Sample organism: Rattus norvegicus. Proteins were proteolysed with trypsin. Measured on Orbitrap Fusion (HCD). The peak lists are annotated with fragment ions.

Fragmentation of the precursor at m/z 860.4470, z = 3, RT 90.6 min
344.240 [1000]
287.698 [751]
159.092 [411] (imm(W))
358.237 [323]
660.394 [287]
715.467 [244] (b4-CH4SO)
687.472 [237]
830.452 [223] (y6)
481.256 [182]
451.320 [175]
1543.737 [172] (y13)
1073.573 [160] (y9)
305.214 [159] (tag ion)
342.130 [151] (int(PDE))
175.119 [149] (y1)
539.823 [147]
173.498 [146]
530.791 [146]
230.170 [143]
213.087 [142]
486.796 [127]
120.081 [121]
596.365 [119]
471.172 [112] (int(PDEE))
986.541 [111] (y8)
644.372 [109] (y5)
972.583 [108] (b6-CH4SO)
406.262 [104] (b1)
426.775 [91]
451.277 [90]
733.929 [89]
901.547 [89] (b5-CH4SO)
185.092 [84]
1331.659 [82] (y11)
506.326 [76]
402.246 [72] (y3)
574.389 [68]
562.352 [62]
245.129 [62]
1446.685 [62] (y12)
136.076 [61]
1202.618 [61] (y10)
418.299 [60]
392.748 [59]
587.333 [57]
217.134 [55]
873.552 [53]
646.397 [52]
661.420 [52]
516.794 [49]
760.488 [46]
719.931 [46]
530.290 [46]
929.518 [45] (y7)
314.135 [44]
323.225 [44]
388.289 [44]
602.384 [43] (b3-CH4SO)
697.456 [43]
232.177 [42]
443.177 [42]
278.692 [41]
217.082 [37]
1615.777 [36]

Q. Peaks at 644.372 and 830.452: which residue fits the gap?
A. The two peaks differ by 186.080; this matches tryptophan (W), residue mass 186.079.

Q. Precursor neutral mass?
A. M = (m/z − 1.00728) × 3 = 2578.319 Da.

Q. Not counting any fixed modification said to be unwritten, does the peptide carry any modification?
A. Yes, report a TMTpro tag on the N-terminus and oxidation on M2.

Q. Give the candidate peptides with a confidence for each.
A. (tmtpro)-TM(ox)ILWAPDEESGVWLEQVR, probability 0.90

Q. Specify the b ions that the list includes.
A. b1.